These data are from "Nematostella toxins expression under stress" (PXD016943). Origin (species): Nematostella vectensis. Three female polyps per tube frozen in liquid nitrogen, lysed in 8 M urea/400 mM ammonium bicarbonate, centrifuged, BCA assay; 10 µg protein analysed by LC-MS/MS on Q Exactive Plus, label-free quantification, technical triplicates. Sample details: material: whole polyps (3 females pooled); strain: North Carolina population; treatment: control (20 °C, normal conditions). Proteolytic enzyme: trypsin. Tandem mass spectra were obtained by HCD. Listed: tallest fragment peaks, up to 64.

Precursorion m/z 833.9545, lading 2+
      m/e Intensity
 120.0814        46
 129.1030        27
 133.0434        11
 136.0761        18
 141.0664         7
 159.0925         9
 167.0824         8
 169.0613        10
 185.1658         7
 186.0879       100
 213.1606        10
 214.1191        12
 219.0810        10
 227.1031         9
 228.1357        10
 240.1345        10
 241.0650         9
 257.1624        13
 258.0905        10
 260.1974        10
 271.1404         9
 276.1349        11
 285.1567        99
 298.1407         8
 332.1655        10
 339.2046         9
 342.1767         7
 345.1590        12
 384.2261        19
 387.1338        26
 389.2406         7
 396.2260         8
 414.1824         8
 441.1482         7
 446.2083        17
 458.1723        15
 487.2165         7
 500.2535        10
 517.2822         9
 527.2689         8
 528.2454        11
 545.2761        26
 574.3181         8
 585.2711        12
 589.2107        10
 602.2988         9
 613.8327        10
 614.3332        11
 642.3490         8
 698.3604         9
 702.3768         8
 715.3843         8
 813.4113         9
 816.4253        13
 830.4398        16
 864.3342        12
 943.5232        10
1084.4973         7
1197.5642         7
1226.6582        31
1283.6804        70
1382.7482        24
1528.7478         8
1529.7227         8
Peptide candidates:
* ANVVGPWIQQQGEKL, 0.99
Modified residues: none
Chemical formula: C75H119N21O22
Calculated monoisotopic mass: 1665.8839 Da
Error: +6.4 ppm
Explained intensity: 49%
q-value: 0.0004
Observed mass: 1665.894 Da
Peptide ends: one end was not made by the enzyme
Order not shown by the fragments: A1-N2, P6-W7, Q11-G12, K14-L15
Peak annotations: immonium W = 159.0925 | b2-NH3 = 169.0613 | b2 = 186.0879 | internal NV = 214.1191 | a3 = 257.1624 | y2 = 260.1974 | b3 = 285.1567 | b4 = 384.2261 | y3 = 389.2406 | y5 = 574.3181 | y10(2+) = 613.8327 | y10(2+) isotope = 614.3332 | y11(2+) = 642.3490 | y6 = 702.3768 | y7-NH3 = 813.4113 | y7 = 830.4398 | y8 = 943.5232 | y10 = 1226.6582 | y11 = 1283.6804 | y12 = 1382.7482